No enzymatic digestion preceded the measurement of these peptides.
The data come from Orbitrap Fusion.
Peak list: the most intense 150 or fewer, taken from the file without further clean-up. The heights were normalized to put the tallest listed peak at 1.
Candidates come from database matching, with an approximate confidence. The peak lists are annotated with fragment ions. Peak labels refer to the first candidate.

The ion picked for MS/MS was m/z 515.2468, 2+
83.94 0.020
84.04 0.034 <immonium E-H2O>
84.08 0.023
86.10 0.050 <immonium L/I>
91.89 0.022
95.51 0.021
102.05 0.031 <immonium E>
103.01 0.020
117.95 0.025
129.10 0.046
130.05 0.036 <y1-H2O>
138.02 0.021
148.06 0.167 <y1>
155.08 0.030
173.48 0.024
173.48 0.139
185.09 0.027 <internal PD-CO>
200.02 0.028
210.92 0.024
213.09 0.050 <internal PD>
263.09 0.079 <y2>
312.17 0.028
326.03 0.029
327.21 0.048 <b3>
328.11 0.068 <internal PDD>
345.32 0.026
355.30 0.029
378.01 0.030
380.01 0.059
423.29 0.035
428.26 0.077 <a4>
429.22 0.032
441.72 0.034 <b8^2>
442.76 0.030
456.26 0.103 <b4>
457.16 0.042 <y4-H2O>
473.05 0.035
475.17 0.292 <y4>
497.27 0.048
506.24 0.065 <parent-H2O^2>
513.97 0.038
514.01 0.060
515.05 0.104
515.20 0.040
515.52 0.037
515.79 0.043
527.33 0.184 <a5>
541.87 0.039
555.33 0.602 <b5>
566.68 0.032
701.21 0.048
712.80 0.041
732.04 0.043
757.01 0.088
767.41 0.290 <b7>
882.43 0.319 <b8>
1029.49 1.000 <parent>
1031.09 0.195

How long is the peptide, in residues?
9 residues.

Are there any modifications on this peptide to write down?
No reportable modification.

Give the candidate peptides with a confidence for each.
GLREVPDDE
Estimated probability: 0.99

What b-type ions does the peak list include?
b3, b4, b5, b7 and b8.